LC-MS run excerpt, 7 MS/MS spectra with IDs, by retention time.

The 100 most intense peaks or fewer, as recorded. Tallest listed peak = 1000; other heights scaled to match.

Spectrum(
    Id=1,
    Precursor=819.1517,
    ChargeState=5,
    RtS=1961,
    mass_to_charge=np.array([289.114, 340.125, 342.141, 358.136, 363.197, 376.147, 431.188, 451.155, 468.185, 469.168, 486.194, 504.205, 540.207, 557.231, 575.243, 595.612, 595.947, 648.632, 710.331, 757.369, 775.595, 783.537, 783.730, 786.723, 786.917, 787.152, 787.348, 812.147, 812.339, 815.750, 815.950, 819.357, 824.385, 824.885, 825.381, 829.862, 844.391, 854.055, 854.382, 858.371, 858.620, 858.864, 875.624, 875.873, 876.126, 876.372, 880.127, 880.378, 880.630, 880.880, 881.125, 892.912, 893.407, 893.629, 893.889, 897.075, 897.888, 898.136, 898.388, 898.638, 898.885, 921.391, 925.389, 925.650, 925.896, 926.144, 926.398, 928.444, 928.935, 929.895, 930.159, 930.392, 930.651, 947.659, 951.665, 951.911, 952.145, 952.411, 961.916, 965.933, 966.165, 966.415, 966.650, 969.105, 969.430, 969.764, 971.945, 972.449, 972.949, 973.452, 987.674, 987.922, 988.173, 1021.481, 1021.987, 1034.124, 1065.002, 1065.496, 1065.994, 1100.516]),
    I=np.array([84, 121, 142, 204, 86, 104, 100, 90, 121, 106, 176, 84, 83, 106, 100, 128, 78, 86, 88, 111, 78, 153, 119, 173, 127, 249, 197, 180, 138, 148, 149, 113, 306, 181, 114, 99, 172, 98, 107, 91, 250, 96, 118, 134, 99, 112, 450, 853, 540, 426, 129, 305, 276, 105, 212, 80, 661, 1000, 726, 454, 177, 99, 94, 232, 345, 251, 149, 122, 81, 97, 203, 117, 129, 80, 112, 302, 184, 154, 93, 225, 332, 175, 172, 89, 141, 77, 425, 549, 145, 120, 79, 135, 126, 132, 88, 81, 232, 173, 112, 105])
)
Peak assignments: b4 (289.114), b5-H2O (358.136), y3 (363.197), b5 (376.147), b6-H2O (486.194), b6 (504.205), b7-H2O (557.231), b7 (575.243), y16+++ (595.612), y16+++ isotope (595.947), y20+++ (710.331), y6 (757.369), y14-NH3++ (787.348), parent-NH3^5 (815.750), parent-NH3^5 isotope (815.950), y15++ (824.385), y15++ isotope (824.885), y15++ 2nd isotope (825.381), y7 (844.391), y24+++ (854.055), y16++ (892.912), y16++ isotope (893.407), y25+++ (897.075), y17++ (928.444), y27+++ (969.105), y18++ (971.945), y18++ isotope (972.449), y18++ 2nd isotope (972.949), y18++ 3rd isotope (973.452), y19++ (1021.481), y19++ isotope (1021.987), y20++ (1065.002), y20++ isotope (1065.496), y20++ 2nd isotope (1065.994), y9 (1100.516)
Suggested sequence: GSSGSQASDSEGHSEESDTQSVSAHGQAGPHQQSHQESTR, probability 90%
PTMs: none

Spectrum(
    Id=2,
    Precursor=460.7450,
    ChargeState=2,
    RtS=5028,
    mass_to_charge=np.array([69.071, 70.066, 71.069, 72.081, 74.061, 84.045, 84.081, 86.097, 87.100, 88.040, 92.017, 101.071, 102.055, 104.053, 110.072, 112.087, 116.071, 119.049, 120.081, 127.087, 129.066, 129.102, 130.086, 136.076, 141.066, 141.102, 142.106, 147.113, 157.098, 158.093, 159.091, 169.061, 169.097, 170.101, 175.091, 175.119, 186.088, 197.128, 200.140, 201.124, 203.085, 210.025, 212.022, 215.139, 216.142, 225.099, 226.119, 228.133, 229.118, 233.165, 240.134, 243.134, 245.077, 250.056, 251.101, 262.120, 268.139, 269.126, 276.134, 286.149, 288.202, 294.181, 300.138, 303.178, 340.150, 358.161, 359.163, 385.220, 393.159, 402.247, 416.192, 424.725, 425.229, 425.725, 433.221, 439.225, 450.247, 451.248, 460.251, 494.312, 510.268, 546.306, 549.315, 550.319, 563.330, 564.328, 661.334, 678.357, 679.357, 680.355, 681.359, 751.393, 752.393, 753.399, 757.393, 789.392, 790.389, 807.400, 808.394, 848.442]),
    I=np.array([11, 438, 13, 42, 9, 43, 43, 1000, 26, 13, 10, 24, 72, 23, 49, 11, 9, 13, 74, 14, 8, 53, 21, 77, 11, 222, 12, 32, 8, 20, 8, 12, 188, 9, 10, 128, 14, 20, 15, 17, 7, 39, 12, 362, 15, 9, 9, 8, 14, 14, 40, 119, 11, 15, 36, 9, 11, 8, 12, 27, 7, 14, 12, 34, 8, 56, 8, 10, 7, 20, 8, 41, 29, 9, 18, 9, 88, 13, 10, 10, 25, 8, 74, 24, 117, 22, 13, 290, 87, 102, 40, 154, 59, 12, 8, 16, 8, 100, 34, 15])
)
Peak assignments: Imm-E-H2O (84.045), Imm-L/I (86.097), Imm-L/I isotope (87.100), Imm-D (88.040), Imm-Q (101.071), Imm-E (102.055), Imm-R-NH3 (112.087), Imm-F (120.081), y1-NH3 (158.093), y1 (175.119), int(DL-CO) (201.124), a2 (215.139), a2 isotope (216.142), int(DL) (229.118), b2 (243.134), int(ED) (245.077), int(FQ) (276.134), y2-NH3 (286.149), y2 (303.178), b3-H2O (340.150), b3 (358.161), b3 isotope (359.163), y3-NH3 (433.221), y3 (450.247), y3 isotope (451.248), y4-NH3 (546.306), y4 (563.330), y5-NH3 (661.334), y5 (678.357), y5 isotope (679.357), y6-H2O (789.392), y6-H2O isotope (790.389), y6 (807.400)
Suggested sequence: LEDLFQR, probability 99%
PTMs: none
Probable second peptide in the scan: APAMFNIR, 2+, precursor 460.24. Ions: b2 (169.097), b3 (240.134), y2 (288.202), y3 (402.247), y4 (549.315), y5 (680.355), y6 (751.393), y7 (848.442)

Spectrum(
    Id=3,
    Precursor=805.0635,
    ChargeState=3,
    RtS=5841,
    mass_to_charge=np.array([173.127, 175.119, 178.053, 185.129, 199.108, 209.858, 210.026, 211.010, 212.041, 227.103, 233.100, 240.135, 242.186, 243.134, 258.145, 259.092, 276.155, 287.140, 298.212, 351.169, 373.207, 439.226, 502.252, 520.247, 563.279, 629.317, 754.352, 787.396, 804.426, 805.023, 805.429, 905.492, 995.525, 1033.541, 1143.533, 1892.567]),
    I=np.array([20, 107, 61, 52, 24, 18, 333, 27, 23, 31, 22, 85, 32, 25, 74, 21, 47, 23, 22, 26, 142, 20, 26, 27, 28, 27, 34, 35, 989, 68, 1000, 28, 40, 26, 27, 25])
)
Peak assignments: b2-H2O (240.135), b2 (258.145), y2 (276.155), y3 (373.207), y4 (502.252), b5 (629.317), y6 (787.396), b9 (1143.533)
Suggested sequence: KEEELQQEEEQLLREEPEK, probability 90%
PTMs: none

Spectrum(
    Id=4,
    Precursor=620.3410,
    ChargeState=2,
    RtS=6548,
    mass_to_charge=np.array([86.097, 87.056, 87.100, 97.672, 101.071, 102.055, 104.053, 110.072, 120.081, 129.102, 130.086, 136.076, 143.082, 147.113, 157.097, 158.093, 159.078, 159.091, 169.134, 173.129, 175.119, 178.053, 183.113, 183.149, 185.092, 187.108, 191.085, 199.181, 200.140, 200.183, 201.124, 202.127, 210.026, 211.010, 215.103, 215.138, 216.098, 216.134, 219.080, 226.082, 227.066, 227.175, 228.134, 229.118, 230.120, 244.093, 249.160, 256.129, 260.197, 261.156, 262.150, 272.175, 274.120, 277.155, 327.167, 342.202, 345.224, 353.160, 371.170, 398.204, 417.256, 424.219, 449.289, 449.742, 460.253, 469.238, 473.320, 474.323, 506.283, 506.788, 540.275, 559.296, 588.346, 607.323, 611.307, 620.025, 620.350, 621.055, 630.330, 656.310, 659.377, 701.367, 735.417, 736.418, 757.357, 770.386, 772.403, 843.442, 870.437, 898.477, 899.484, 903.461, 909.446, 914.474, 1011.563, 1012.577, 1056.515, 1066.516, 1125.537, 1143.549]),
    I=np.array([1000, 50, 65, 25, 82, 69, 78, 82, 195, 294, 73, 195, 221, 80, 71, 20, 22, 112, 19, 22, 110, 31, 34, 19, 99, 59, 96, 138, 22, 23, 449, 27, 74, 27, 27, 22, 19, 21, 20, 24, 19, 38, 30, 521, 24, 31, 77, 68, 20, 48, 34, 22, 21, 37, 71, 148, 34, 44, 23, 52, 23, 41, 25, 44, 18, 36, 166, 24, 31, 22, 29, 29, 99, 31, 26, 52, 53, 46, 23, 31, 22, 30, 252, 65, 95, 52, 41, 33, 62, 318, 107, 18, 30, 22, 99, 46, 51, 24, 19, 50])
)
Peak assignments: Imm-L/I (86.097), Imm-L/I isotope (87.100), Imm-F (120.081), y1-H2O (129.102), y1-NH3 (130.086), Imm-Y (136.076), y1 (147.113), int(LL-CO) (199.181), int(LL-CO) isotope (200.183), a2 (201.124), a2 isotope (202.127), int(LL) (227.175), b2 (229.118), b2 isotope (230.120), int(LY-CO) (249.160), int(LY) (277.155), b3 (342.202), y7++ (449.742), y4 (473.320), y4 isotope (474.323), y8++ (506.283), y8++ isotope (506.788), y5 (588.346), y6 (735.417), y6 isotope (736.418), y7 (898.477), y7 isotope (899.484), y8 (1011.563)
Suggested sequence: DLLYFDGLRK, probability 99%
PTMs: none

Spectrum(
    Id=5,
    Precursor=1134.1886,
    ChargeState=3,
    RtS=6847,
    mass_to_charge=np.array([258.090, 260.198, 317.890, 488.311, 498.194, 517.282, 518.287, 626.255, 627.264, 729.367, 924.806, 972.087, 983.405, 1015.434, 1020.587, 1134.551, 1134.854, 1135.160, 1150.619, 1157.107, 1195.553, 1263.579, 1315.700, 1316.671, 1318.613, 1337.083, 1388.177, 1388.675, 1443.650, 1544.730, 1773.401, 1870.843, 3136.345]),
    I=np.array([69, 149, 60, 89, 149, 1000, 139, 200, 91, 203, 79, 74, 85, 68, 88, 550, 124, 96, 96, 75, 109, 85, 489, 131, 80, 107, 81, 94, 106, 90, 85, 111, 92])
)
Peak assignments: int(PC[Carbamidomethyl]) (258.090), y2 (260.198), b5 (498.194), y4 (517.282), y4 isotope (518.287), b6 (626.255), b6 isotope (627.264), y6 (729.367), b9 (983.405), b11 (1195.553), b22-NH3++ (1263.579), y23++ (1388.177), y23++ isotope (1388.675), y24-NH3++ (1443.650)
Suggested sequence: SDSAHQIDEVLHFNEFSQNESKEPDPC[Carbamidomethyl]LK, probability 90%
PTMs: carbamidomethylation on C27

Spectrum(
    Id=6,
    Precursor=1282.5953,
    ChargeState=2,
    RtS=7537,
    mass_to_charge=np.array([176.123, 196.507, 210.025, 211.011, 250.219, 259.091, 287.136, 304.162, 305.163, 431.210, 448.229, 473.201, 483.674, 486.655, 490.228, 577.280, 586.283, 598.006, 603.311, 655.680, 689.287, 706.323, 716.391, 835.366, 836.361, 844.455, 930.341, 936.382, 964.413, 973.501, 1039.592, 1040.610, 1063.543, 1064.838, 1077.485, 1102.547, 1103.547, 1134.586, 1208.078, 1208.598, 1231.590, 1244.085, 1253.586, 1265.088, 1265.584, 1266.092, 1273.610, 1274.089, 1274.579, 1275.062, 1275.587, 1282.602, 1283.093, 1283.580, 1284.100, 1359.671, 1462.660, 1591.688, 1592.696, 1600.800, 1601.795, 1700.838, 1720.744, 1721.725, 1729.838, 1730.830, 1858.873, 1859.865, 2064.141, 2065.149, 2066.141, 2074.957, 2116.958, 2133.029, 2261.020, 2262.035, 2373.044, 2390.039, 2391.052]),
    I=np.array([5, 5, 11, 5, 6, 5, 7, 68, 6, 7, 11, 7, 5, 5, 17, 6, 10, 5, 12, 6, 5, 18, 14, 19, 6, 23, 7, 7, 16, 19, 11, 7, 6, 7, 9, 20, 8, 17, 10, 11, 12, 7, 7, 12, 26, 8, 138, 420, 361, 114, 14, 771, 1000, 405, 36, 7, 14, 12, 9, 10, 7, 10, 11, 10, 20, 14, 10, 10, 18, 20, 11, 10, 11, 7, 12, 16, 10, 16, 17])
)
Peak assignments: int(EE) (259.091), y2-NH3 (287.136), y2 (304.162), y2 isotope (305.163), b3-NH3 (431.210), b3 (448.229), y4-NH3 (473.201), y4 (490.228), b4 (577.280), y5-NH3 (586.283), y5 (603.311), b5-NH3 (689.287), b5 (706.323), y6 (716.391), b6 (835.366), y7 (844.455), b7 (964.413), y8 (973.501), b8 (1077.485), y9 (1102.547), y9 isotope (1103.547), y10 (1231.590), parent-H2O++ (1273.610), parent-NH3++ (1274.089), parent++ (1282.602), parent++ isotope (1283.093), y11 (1359.671), b11 (1462.660), b12 (1591.688), b12 isotope (1592.696), y13 (1600.800), y13 isotope (1601.795), b13 (1720.744), y14 (1729.838), y14 isotope (1730.830), y15 (1858.873), y15 isotope (1859.865), b16 (2074.957), y17 (2116.958), b18 (2261.020), b18 isotope (2262.035), b19-NH3 (2373.044), b19 (2390.039), b19 isotope (2391.052)
Suggested sequence: QYREEEELQQEEEQLLGEER, probability 99%
PTMs: none

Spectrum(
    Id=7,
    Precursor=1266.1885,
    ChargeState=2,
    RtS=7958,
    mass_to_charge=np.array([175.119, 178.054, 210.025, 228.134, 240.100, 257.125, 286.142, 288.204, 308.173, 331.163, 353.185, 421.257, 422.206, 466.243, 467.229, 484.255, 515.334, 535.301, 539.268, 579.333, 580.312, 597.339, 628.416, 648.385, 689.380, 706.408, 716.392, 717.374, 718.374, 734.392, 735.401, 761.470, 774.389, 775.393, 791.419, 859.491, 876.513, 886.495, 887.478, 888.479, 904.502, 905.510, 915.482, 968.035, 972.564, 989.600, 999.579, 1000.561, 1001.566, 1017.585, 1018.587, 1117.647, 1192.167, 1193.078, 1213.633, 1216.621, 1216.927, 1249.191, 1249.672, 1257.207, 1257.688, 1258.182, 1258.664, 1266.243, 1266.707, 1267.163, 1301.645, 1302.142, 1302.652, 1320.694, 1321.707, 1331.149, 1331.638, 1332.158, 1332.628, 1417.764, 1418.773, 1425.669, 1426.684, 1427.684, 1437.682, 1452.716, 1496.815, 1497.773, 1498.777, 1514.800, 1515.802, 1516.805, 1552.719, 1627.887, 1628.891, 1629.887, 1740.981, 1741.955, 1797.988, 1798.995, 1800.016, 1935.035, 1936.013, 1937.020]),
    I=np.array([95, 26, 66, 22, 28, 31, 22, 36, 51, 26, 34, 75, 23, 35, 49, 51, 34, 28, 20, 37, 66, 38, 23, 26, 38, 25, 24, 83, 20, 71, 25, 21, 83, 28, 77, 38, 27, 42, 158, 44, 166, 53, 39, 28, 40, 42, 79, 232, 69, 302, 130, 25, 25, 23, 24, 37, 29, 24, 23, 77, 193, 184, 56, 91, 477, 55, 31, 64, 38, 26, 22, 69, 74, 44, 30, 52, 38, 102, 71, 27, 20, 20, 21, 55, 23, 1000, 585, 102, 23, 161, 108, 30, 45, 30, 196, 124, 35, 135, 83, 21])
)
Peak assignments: y1 (175.119), int(LN) (228.134), b2-NH3 (240.100), b2 (257.125), y2 (288.204), int(IHG) (308.173), b3-NH3 (353.185), int(IHGL) (421.257), b4-H2O (466.243), b4-NH3 (467.229), b4 (484.255), y4 (515.334), b5-H2O (579.333), b5-NH3 (580.312), b5 (597.339), y5 (628.416), b6-H2O (716.392), b6-NH3 (717.374), b6-NH3 isotope (718.374), b6 (734.392), b6 isotope (735.401), b7-NH3 (774.389), b7-NH3 isotope (775.393), b7 (791.419), a8 (876.513), b8-H2O (886.495), b8-NH3 (887.478), b8-NH3 isotope (888.479), b8 (904.502), b8 isotope (905.510), y17++ (968.035), y8 (972.564), b9-H2O (999.579), b9-NH3 (1000.561), b9-NH3 isotope (1001.566), b9 (1017.585), b9 isotope (1018.587), y10-NH3 (1216.621), parent-H2O++ (1257.207), parent-NH3++ (1257.688), parent-NH3++ isotope (1258.182), y11 (1320.694), y11 isotope (1321.707), y12 (1417.764), y12 isotope (1418.773), y13-NH3 (1497.773), y13-NH3 isotope (1498.777), y13 (1514.800), y13 isotope (1515.802), y13 2nd isotope (1516.805), y14 (1627.887), y14 isotope (1628.891), y14 2nd isotope (1629.887), y15 (1740.981), y16 (1797.988), y16 isotope (1798.995), y17 (1935.035)
Suggested sequence: QQLNIHGLLPPSFNSQEIQVLR, probability 99%
PTMs: none

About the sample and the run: The sample is from Homo sapiens. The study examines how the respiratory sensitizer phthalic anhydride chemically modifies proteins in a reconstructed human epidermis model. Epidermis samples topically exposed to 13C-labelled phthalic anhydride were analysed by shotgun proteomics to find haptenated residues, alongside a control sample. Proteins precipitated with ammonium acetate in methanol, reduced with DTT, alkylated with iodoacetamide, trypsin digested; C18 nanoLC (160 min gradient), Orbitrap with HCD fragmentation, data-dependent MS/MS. Experimental condition: material: reconstructed human epidermis; treatment: phthalic anhydride (13C). Proteolytic enzyme: trypsin. MS instrument: Q Exactive HF.